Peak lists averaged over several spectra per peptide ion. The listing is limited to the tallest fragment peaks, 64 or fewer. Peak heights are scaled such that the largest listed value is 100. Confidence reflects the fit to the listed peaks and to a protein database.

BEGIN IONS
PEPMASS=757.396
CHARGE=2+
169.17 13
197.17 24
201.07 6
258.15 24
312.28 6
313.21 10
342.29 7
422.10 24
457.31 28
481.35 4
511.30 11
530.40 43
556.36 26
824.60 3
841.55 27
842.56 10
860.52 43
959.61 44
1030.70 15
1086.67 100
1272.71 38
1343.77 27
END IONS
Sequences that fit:
  VAAADGAVEEAGGGLVK | 0.90
Mods: none; Elemental formula: C64H108N18O24
Peak assignments: 313.21 -> b4, 342.29 -> y3-NH3, 457.31 -> a6, 530.40 -> y6, 556.36 -> b7, 841.55 -> y9-H2O, 842.56 -> y9-H2O isotope, 1086.67 -> y12, 1272.71 -> y14, 1343.77 -> y15

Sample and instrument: Organism(s): Zea mays. Spectra were acquired by HCD fragmentation. Fragment masses are of low resolution, good to about 0.5 m/z.